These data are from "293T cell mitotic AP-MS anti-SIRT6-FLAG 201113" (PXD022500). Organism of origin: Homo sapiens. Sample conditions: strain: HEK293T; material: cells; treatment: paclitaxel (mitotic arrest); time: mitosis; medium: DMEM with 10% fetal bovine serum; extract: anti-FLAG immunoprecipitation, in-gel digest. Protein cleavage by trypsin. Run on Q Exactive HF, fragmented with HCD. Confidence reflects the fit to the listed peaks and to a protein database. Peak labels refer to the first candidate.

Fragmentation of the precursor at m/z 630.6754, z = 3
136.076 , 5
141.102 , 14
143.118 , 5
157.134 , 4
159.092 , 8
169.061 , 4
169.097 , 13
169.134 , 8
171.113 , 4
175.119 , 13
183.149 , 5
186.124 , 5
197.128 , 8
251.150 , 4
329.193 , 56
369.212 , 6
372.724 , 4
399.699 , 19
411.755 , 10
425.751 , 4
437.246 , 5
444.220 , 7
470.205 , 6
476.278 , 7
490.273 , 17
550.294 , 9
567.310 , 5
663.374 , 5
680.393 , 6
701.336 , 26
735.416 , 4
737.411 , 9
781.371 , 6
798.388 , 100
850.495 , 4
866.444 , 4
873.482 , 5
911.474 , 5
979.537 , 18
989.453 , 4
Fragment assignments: 175.119 is y1; 329.193 is y3; 444.220 is y4; 701.336 is y6; 798.388 is y7; 399.699 is y7²⁺; 911.474 is y8; 171.113 is b1; 567.310 is b4; 680.393 is b5; 737.411 is b6; 369.212 is b6²⁺; 850.495 is b7; 425.751 is b7²⁺; 979.537 is b8; 490.273 is b8²⁺; 781.371 is y7-NH3; 143.118 is a1; 141.102 is PA-CO internal; 169.097 is PA internal; 251.150 is HL internal; 470.205 is PAWD internal; 159.092 is imm W
Likeliest peptide: (+57.02)-LMKHLGLEIPAWDGPR (75%)
Observed mass: 1889.004 Da